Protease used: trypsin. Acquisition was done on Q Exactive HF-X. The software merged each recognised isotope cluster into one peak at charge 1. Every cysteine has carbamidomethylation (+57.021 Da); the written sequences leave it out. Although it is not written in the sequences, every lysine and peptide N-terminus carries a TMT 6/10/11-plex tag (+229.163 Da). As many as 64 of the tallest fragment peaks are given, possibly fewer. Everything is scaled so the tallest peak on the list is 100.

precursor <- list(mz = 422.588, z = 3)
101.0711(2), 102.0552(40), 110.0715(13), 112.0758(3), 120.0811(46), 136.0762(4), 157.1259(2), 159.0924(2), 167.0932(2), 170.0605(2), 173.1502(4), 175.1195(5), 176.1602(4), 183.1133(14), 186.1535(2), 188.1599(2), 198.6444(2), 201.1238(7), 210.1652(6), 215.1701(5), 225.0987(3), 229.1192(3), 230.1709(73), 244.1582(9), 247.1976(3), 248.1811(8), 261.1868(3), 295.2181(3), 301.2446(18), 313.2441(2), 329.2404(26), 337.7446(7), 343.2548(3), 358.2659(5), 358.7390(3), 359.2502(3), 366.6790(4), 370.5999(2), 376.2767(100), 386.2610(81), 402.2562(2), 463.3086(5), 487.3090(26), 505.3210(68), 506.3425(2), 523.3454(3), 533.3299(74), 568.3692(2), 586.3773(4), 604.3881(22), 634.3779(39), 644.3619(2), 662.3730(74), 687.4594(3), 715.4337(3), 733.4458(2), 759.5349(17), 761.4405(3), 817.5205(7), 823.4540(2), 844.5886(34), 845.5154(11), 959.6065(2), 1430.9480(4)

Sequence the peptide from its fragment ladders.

Precursor m/z 422.588 at 3+ works out to 1264.742 Da neutral mass.

y ions: C-terminus first, starting mass water plus a proton (19.018):
y1 376.2767: +357.2589 = K(+229.16)
y2 505.3210: +129.0443 = E
y3 604.3881: +99.0671 = V
Beyond the last y ion, up to the whole peptide (MH+): 661.36 = a gap (residues unknown)

Here is the b series, read from the N-terminus and starting from a proton (1.007):
b1 329.2404: +328.2331 = V with the terminal +229.16
b2 386.2610: +57.0206 = G
b3 533.3299: +147.0689 = F
b4 662.3730: +129.0431 = E
b5 761.4405: +99.0675 = V
How far from the last b ion to MH+ minus water? 486.30 = maybe E + K(+229.16); order not shown

It matches VGFEVEK, which is 1264.743 Da by calculation.

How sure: 99%
Fragment annotation: y(1) 376.28; y(2) 505.32; y(3) 604.39; b(1) 329.24; b(2) 386.26; b(3) 533.33; b(4) 662.37; b(5) 761.44; y(1)-NH3 359.25; y(2)-H2O 487.31; y(2)-H2O(2+) 244.16; y(3)-H2O 586.38; b(4)-H2O 644.36; a(1) 301.24; a(2) 358.27; a(4) 634.38; a(5) 733.45; internal EV-CO 201.12; internal EV 229.12; imm E 102.06; imm F 120.08; intact tag 230.17